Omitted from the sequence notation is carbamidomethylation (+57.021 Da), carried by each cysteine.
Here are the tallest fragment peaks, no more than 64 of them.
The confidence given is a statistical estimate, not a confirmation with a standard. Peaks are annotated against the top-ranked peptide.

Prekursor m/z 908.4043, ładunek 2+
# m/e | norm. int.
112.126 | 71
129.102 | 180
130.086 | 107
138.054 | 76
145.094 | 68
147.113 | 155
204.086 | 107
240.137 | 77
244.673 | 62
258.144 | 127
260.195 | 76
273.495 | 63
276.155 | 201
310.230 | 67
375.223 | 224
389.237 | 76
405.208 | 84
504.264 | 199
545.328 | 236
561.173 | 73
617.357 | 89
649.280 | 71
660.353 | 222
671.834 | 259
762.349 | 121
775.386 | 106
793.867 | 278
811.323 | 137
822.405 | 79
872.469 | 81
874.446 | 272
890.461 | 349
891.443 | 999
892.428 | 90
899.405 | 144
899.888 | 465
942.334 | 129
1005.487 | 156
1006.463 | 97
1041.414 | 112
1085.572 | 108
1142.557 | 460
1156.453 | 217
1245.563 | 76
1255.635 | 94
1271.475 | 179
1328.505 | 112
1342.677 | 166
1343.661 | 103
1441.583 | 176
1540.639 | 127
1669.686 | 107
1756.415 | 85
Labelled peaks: 129.10: y1-H2O; 130.09: y1-NH3; 147.11: y1; 258.14: y2-H2O; 276.16: y2; 375.22: y3; 545.33: y5; 561.17: b5; 660.35: y6; 775.39: y7; 793.87: y14++; 811.32: b7; 874.45: y8; 899.41: prec-H2O++; 899.89: prec-NH3++; 1005.49: y9; 1041.41: b9; 1142.56: y10; 1156.45: b10; 1255.64: y11; 1271.48: b11; 1328.51: b12; 1441.58: b13; 1540.64: b14; 1669.69: b15
Leading candidate: NDGNCIHMVDN[Deamidated]GIVEK
How sure: 0.99
Modifications: deamidation on N11; Monoisotopic mass: 1814.7927 Da; Backbone bonds with an ion: 12 of 15; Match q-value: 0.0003; Observed mass: 1814.794 Da; Residues the ladder does not order: N1-D2, G3-C5

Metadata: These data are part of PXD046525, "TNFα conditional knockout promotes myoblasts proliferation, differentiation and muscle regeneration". Organism(s): Mus musculus. The sample: material: primary myoblasts; genotype: floxed control (Tnf flox); time: 2 days differentiation; extract: cytoplasmic protein fraction. Protease for the digest: trypsin. MS instrument: Orbitrap Exploris 480 | fragmentation: HCD.